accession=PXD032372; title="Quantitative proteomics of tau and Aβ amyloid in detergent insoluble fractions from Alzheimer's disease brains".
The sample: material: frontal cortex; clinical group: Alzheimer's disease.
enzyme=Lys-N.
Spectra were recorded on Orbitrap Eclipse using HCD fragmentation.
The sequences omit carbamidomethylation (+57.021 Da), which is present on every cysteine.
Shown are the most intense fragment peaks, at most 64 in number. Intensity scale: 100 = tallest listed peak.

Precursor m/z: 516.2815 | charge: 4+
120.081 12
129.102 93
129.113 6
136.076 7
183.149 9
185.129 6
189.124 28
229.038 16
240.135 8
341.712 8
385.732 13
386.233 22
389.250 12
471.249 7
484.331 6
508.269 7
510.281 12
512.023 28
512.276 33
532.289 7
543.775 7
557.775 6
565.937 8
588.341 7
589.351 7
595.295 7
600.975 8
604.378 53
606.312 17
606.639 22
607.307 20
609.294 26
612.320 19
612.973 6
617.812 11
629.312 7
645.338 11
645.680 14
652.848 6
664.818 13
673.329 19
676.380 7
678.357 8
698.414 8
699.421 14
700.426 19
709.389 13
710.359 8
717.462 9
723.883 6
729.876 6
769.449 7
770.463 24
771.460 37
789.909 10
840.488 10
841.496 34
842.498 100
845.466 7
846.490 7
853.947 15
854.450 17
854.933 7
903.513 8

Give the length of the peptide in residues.
Its length is 17 residues.

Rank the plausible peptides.
- KVQQGERDFEQISKTIR [confident]

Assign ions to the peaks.
389.250 (y3 +TIR); 604.378 (y5 +SK); 717.462 (y6 +I); 789.909 (y13^2); 853.947 (y14^2 +Q); 612.320 (y15^3 +Q); 645.338 (y16^3 +V); 471.249 (b8^2); 609.294 (b10^2 +FE); 673.329 (b11^2 +Q); 729.876 (b12^2 +I); 700.426 (y6-NH3); 664.818 (b11-NH3^2); 512.023 (prec-NH3^4); 120.081 (imm(F)); 129.113 (imm(R)); 512.276 (prec-NH3^4 isotope); 854.450 (y14^2 isotope)

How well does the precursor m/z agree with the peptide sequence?
By calculation the m/z is 516.2815, which means an error of +0.1 ppm.

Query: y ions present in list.
y3, y5, y6, y13, y14, y15 and y16.

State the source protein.
Sorting nexin-2 (SNX2, O60749), residues 456 to 472.

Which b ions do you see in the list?
b8, b10, b11 and b12.